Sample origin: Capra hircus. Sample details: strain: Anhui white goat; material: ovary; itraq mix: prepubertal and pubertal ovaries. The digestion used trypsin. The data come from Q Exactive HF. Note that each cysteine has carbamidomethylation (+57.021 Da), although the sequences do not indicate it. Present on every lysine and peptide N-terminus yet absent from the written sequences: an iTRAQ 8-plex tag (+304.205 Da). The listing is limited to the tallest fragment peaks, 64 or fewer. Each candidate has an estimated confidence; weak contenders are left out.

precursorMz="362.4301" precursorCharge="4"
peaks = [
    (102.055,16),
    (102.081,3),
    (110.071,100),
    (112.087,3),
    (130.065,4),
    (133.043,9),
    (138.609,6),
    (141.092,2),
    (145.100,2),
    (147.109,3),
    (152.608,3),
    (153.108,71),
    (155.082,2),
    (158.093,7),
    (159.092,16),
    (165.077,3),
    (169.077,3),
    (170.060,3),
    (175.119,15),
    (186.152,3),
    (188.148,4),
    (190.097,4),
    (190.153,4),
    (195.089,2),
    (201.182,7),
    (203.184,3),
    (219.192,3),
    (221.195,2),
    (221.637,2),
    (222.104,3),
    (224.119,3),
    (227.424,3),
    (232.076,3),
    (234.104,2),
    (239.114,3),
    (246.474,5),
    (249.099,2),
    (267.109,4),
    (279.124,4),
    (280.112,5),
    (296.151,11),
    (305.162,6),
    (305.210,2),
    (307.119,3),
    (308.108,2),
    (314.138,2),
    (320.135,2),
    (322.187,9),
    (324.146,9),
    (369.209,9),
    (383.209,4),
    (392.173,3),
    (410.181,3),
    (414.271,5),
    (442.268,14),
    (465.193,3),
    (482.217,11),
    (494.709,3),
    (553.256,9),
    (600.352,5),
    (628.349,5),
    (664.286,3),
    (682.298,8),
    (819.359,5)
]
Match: HWHEACFR (prob. 0.99)
Modifications: only the fixed ones; Elemental formula: C58[13C]7H91N20[15N]O15S; Calculated mass: 1445.6929 Da; Precursor mass error: -1.1 ppm; Matched intensity: 63%; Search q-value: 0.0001; Neutral mass: 1445.691 Da
Fragment ions: 175.12 y1; 322.19 y2; 482.22 y3; 553.26 y4; 682.30 y5; 819.36 y6; 410.18 y6++; 442.27 b1; 221.64 b1++; 628.35 b2; 383.21 b3++; 158.09 y1-NH3; 305.16 y2-NH3; 465.19 y3-NH3; 664.29 y5-H2O; 494.71 y7-NH3++; 414.27 a1; 600.35 a2; 232.08 internal-AC; 239.11 internal-HE-CO; 249.10 internal-HE-H2O; 267.11 internal-HE; 280.11 internal-CF-CO; 296.15 internal-WH-CO; 308.11 internal-CF; 324.15 internal-WH; 102.06 immonium E; 110.07 immonium H; 112.09 immonium R-NH3; 133.04 immonium C(cam); 159.09 immonium W; 305.21 intact tag